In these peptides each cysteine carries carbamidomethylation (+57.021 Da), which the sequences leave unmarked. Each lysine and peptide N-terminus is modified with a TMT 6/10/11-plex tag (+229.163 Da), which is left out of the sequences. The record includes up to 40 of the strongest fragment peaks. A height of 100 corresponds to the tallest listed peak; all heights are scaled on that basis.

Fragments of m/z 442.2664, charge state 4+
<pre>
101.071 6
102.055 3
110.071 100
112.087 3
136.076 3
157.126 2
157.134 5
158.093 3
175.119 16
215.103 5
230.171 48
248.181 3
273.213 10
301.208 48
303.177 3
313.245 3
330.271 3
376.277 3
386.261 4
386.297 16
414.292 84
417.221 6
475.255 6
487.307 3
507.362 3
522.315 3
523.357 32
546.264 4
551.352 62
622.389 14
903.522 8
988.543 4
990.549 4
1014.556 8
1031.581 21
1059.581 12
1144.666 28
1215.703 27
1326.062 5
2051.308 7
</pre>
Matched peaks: 175.12 (y1 +R); 303.18 (y2 +Q); 417.22 (y3 +N); 546.26 (y4 +E); 903.52 (y5 +K); 1031.58 (y6 +Q); 1144.67 (y7 +L); 1215.70 (y8 +A); 301.21 (b1 +A); 414.29 (b2 +L); 551.35 (b3 +H); 622.39 (b4 +A); 158.09 (y1-NH3); 1014.56 (y6-NH3); 273.21 (a1); 386.30 (a2); 523.36 (a3); 487.31 (int(KE)); 101.07 (imm Q); 102.06 (imm E); 110.07 (imm H); 112.09 (imm R-NH3); 230.17 (intact tag)
Possible identities: {"ALHALQKENQR": "99%"}
PTMs: only the fixed ones
Molecular formula: C71[13C]8H134N22[15N]2O21
Calculated monoisotopic mass: 1765.0364 Da
Intensity explained: 88%
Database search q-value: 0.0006
Source protein: Protein AF-17 (MLLT6, P55198)
Position in protein: 725-735
Species: Homo sapiens
Precursor neutral mass: 1765.036 Da
Stretches of unproven order: none

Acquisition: Source species: Homo sapiens. The sample: strain: iPSC line with NKX2-1 GFP and SFTPC tdTomato reporters; material: iPSC-derived alveolar epithelial type 2 cells; genotype: doxycycline-inducible KRAS G12D in AAVS1; extract: whole proteome; tmt mix: doxycycline vs vehicle. The peptides result from digestion with trypsin. Measured on Q Exactive HF-X. The peak lists were processed by MaxQuant, which moves fragments of known charge to their 1+ m/z.